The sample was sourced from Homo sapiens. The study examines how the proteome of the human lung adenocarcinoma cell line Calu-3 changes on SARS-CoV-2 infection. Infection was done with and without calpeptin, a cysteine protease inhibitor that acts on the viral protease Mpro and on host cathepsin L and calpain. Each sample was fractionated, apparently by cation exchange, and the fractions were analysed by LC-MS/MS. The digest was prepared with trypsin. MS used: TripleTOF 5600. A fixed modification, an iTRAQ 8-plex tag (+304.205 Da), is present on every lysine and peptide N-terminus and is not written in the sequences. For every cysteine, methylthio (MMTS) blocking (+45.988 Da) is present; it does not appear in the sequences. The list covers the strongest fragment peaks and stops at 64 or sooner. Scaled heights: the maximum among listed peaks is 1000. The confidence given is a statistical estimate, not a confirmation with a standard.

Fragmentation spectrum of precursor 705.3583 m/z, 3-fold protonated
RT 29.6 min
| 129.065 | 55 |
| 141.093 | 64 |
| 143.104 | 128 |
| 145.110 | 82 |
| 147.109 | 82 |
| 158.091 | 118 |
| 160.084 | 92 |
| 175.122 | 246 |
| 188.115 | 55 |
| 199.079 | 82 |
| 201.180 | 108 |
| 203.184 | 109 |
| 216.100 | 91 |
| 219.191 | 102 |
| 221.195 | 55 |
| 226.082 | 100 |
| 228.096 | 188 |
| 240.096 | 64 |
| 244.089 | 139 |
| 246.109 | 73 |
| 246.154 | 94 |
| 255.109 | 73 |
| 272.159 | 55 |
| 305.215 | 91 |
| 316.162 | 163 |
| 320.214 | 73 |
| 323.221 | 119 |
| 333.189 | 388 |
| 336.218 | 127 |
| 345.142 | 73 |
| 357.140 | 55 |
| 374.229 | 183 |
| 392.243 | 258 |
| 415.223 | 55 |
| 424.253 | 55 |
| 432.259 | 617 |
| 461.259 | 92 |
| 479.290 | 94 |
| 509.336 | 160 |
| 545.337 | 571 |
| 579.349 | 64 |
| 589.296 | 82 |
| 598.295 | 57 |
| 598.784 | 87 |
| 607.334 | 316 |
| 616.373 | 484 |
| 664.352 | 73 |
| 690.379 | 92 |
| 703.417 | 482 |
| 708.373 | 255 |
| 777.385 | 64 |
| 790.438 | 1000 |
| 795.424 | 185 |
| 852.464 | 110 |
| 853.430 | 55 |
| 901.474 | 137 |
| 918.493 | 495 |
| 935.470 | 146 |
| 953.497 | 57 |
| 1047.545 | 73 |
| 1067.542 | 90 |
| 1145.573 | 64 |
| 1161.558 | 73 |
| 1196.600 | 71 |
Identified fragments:
| m/z | ion |
|---|---|
| 158.09 | y1-NH3 |
| 175.12 | y1 |
| 228.10 | internal TSG-H2O |
| 246.11 | internal TSG |
| 246.15 | y2 |
| 272.16 | internal SAI |
| 305.22 | whole tag |
| 316.16 | y3-NH3 |
| 333.19 | y3 |
| 345.14 | internal TNE |
| 392.24 | b1 |
| 415.22 | y4-NH3 |
| 432.26 | y4 |
| 461.26 | b2-H2O |
| 545.34 | y5 |
| 579.35 | a3 |
| 607.33 | b3 |
| 616.37 | y6 |
| 690.38 | b4-H2O |
| 703.42 | y7 |
| 708.37 | b4 |
| 790.44 | y8 |
| 795.42 | b5 |
| 901.47 | y9-NH3 |
| 918.49 | y9 |
| 935.47 | b7-H2O |
| 953.50 | b7 |
| 1047.55 | y10 |
| 1067.54 | b8 |
Putative peptide: SSQTSGTNEQSSAIVSAR - 0.99
Molecular formula: C77[13C]7H144N27[15N]O35
Intensity explained: 69%
Cleavages seen: 15 of 17
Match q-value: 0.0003
Protein match: General vesicular transport factor p115 (USO1, O60763)
Location: 765-782
Measured neutral mass: 2113.053 Da